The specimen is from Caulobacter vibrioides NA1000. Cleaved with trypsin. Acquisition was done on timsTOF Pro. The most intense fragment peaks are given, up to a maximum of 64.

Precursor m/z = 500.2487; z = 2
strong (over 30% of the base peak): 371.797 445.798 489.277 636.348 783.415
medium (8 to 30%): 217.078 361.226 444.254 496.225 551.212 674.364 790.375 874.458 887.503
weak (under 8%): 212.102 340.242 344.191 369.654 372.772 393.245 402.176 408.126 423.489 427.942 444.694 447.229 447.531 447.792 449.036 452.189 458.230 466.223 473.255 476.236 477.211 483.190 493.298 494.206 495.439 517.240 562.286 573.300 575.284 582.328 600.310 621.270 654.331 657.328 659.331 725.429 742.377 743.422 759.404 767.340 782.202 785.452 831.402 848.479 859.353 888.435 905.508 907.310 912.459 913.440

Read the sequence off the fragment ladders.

A precursor at m/z 500.2487 with charge 2+ means a neutral mass of 998.483 Da.

The y ions, taken from the C-terminus, build up from water plus a proton (19.018):
y 361.226: +342.208 = residues left unassigned
y 489.277: +128.051 = Q
y 636.348: +147.071 = F
y 783.415: +147.067 = F
y 912.459: +129.044 = E
Difference between MH+ and the last y ion: 87.03 = S

Reading, N- to C-terminus: SEFFQ[342.208] (unresolved stretches are given as masses).

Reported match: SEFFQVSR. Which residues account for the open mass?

342.208: VSR, 342.202 by calculation
The peptide's calculated mass is 998.482 Da.

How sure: 99%
Fragment assignments: b2 (217.078) | y3-NH3 (344.191) | y3 (361.226) | y4 (489.277) | b5-H2O (621.270) | y5 (636.348) | y6 (783.415) | y7 (912.459)